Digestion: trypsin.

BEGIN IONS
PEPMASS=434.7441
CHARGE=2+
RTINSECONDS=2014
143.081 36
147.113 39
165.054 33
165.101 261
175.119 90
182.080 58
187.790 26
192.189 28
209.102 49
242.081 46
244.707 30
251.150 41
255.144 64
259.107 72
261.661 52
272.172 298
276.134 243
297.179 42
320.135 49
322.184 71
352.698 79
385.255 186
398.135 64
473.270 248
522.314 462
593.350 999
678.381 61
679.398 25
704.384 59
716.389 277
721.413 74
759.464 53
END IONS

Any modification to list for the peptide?
The answer is no.

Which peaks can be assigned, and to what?
- y1 +R, 175.119
- y2 +P, 272.172
- y3 +L, 385.255
- y4 +H, 522.314
- y4²⁺, 261.661
- y5 +A, 593.350
- y5²⁺, 297.179
- y6 +Q, 721.413
- b2 +FQ, 276.134
- y2-NH3, 255.144
- y6-NH3, 704.384
- y6-NH3²⁺, 352.698
- b2-NH3, 259.107
- internal-AH, 209.102
- internal-HL, 251.150

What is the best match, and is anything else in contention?
FQAHLPR, 0.99

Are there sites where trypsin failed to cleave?
No missed sites.

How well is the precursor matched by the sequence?
+2.4 ppm, based on a calculated m/z of 434.7430.